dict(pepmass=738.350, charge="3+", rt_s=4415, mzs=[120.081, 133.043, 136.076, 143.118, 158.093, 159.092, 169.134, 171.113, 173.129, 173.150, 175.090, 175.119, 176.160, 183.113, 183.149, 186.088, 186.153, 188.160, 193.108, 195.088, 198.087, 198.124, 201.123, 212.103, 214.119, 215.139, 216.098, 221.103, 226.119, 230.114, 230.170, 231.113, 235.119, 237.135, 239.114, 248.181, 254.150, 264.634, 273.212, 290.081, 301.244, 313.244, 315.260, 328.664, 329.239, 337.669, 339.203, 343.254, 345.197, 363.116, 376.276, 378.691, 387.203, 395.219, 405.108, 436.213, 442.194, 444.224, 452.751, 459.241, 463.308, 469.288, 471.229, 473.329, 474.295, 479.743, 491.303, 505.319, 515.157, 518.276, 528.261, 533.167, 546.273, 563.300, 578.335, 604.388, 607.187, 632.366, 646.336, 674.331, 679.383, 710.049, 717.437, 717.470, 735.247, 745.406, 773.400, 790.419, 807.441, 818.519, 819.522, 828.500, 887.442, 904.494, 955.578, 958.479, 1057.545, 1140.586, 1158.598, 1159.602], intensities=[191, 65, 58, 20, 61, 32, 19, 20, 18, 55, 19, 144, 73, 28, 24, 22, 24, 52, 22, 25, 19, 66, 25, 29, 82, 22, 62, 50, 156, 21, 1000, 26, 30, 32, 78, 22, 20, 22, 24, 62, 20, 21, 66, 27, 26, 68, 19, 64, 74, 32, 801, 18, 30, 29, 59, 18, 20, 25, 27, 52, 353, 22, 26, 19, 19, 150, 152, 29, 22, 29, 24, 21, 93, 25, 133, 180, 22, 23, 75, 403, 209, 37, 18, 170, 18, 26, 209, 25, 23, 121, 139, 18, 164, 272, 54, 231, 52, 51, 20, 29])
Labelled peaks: 376.276 y1+; 463.308 y2+; 578.335 y3+; 679.383 y4+; 807.441 y5+; 904.494 y6+; 452.751 y6++; 363.116 b3+; 607.187 b5+; 735.247 b6+; 790.419 y5-NH3+; 395.219 y5-H2O++; 175.090 a2+; 405.108 int C(cam)ED; 442.194 int PQTD; 533.167 int C(cam)EDQ; 120.081 F immonium; 133.043 C(cam) immonium; 230.170 intact tag
Best hit: MAC(cam)EDQFTNLVPQTDSK(tmt), confident
Modified residues: carbamidomethylation on C3 and a TMT 6/10/11-plex tag on K17 | Cleavages seen: 9 of 16 | Protein match: Aldehyde oxidase 3 (Aox3, G3X982) | Position in protein: 1309-1325 | Species: Mus musculus | Order not shown by the fragments: M1-C3, E4-D5, F7-V11

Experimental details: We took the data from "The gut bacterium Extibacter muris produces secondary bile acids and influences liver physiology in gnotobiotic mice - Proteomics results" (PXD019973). Source organism: Mus musculus. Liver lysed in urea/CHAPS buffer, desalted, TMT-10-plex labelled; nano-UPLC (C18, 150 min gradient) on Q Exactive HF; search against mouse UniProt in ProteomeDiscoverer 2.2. Recorded for this sample: material: liver. Protein digestion was performed with trypsin. These spectra were measured on Q Exactive HF.